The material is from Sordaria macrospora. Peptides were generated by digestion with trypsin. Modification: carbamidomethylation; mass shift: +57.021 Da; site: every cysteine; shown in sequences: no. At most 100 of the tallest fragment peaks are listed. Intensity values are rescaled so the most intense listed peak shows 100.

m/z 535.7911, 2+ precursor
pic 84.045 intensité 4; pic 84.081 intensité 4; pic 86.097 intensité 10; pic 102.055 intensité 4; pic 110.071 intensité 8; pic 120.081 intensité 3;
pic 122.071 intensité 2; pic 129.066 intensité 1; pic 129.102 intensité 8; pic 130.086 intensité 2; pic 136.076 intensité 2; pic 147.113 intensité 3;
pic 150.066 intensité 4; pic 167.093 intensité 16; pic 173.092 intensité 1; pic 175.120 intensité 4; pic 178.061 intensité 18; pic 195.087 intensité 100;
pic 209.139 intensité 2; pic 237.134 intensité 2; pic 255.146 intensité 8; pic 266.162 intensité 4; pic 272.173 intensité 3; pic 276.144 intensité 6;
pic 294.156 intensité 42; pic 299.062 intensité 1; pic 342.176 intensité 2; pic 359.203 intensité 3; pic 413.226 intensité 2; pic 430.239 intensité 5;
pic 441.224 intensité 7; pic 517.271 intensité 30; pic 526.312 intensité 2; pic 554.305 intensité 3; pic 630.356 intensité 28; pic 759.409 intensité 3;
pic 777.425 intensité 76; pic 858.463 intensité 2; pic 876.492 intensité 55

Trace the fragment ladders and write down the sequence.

Neutral precursor mass: 1069.568 Da, from m/z 535.7911 at charge 2+.

For the y series, read from the C-terminus and start from water plus a proton (19.018):
y1 175.120: +156.102 = R
y2 272.173: +97.053 = P
y3 359.203: +87.030 = S
y4 430.239: +71.036 = A
y5 517.271: +87.032 = S
y6 630.356: +113.085 = L/I
y7 777.425: +147.069 = F
y8 876.492: +99.067 = V
Spacing between the final y ion and MH+: 194.08 = perhaps G + H (order unknown)

Reading from the N-terminal end, the b series starts at a proton (1.007):
b2 195.087: +194.080 = perhaps G + H (order unknown)
b3 294.156: +99.069 = V
b4 441.224: +147.068 = F
b5 554.305: +113.081 = L/I

So far the sequence reads {194.080}VFLSASPR, with masses in place of the unread parts. Mass does not tell L from I, so L stands for either.

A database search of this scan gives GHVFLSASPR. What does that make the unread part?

GH accounts for the 194.080 gap (calc. 194.080).
Total: 1069.567 Da calculated, 1069.568 Da from the precursor.

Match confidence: 99%
Annotated peaks: 86.097 [immonium L/I] | 110.071 [immonium H] | 120.081 [immonium F] | 167.093 [a(2)] | 175.120 [y(1)] | 195.087 [b(2)] | 209.139 [int HV-CO] | 237.134 [int HV] | 255.146 [y(2)-NH3] | 266.162 [a(3)] | 272.173 [y(2)] | 276.144 [b(3)-H2O] | 294.156 [b(3)] | 342.176 [y(3)-NH3] | 359.203 [y(3)] | 413.226 [a(4)] | 430.239 [y(4)] | 441.224 [b(4)] | 517.271 [y(5)] | 526.312 [a(5)] | 554.305 [b(5)] | 630.356 [y(6)] | 759.409 [y(7)-H2O] | 777.425 [y(7)] | 876.492 [y(8)]